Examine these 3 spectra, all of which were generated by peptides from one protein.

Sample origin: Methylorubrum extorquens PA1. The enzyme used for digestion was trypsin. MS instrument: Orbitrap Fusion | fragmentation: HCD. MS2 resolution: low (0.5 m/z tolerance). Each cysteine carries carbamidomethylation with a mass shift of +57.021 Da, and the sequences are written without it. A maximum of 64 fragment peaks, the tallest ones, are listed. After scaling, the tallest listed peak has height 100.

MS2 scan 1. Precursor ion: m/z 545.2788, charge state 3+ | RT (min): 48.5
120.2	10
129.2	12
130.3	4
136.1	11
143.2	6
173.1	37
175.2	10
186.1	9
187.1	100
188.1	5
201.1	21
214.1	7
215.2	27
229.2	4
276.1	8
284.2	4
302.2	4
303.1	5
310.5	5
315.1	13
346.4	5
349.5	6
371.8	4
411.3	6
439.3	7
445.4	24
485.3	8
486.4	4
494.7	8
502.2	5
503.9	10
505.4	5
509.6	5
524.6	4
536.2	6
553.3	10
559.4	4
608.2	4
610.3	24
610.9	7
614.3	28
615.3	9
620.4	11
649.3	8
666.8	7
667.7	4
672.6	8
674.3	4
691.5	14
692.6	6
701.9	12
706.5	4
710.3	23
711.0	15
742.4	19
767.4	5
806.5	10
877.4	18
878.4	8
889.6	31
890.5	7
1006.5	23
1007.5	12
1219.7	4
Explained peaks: 175.2 is y1, 187.1 is a2, 215.2 is b2, 284.2 is b3-H2O, 302.2 is b3, 346.4 is y6²⁺, 503.9 is y9²⁺, 553.3 is y10²⁺, 610.3 is y11²⁺, 620.4 is y5, 674.3 is y6-NH3, 691.5 is y6, 692.6 is y6 isotope, 710.3 is y13²⁺, 806.5 is y7, 877.4 is y8, 878.4 is y8 isotope, 1006.5 is y9, 1007.5 is y9 isotope, 1219.7 is y11
Leading candidate: TLSLNVEADAGMEKR
Estimated confidence: very high

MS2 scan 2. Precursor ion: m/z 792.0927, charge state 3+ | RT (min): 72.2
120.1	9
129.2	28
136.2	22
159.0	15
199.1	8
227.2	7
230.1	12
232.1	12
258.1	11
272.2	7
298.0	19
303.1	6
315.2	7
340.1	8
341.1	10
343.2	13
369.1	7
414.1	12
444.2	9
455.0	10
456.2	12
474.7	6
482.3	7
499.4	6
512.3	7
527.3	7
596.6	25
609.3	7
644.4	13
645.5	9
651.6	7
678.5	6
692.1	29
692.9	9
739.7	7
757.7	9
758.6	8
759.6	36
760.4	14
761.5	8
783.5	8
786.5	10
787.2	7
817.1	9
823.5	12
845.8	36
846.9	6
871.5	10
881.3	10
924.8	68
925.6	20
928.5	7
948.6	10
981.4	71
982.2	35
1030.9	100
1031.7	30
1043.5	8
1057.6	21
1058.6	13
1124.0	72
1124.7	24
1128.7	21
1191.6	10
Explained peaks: 120.1 is imm F, 136.2 is imm Y, 159.0 is imm W, 272.2 is y2, 315.2 is b2, 343.2 is b6²⁺, 414.1 is b3, 474.7 is y7²⁺, 499.4 is a4, 527.3 is b4, 759.6 is y14²⁺, 786.5 is p-H2O³⁺, 817.1 is y15²⁺, 845.8 is y16²⁺, 881.3 is y17²⁺, 924.8 is y18²⁺, 928.5 is b9, 948.6 is y7, 981.4 is y19²⁺, 1030.9 is y20²⁺, 1057.6 is b10, 1058.6 is b10 isotope, 1124.0 is y21²⁺, 1128.7 is y9-H2O
Leading candidate: KWVISAGDAEGGGVVPFLYRPR
Estimated confidence: very high

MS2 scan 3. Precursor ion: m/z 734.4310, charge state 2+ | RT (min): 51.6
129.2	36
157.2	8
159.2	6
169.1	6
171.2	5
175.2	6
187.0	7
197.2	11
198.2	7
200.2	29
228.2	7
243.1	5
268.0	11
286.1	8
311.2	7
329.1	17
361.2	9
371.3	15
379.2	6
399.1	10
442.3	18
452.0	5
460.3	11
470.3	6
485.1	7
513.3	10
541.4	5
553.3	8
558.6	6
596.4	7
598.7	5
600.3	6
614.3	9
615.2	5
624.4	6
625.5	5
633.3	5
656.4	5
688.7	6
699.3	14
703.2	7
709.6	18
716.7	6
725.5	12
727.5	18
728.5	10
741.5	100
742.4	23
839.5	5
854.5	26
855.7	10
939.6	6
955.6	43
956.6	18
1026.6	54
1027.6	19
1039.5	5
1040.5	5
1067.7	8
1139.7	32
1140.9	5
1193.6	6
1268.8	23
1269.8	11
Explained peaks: 157.2 is y1-H2O, 175.2 is y1, 200.2 is b2, 286.1 is y2-H2O, 311.2 is b3-H2O, 329.1 is b3, 361.2 is y3, 371.3 is y7²⁺, 442.3 is b4, 460.3 is y4, 513.3 is b5, 596.4 is b6-H2O, 614.3 is b6, 699.3 is y13²⁺, 709.6 is b7-H2O, 725.5 is p-H2O²⁺, 727.5 is b7, 728.5 is b7 isotope, 741.5 is y7, 742.4 is y7 isotope, 854.5 is y8, 855.7 is y8 isotope, 955.6 is y9, 956.6 is y9 isotope, 1026.6 is y10, 1027.6 is y10 isotope, 1139.7 is y11, 1268.8 is y12, 1269.8 is y12 isotope
Leading candidate: AKEIATLPAIVGER
Estimated confidence: very high

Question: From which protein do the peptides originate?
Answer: Formylmethanofuran dehydrogenase subunit A (Mext_1826, A0ABF7PFH0).

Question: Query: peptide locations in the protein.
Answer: KWVISAGDAEGGGVVPFLYRPR (327-348), AKEIATLPAIVGER (401-414), TLSLNVEADAGMEKR (497-511).

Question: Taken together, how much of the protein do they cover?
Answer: The covered part amounts to 51 of 548 residues (9%).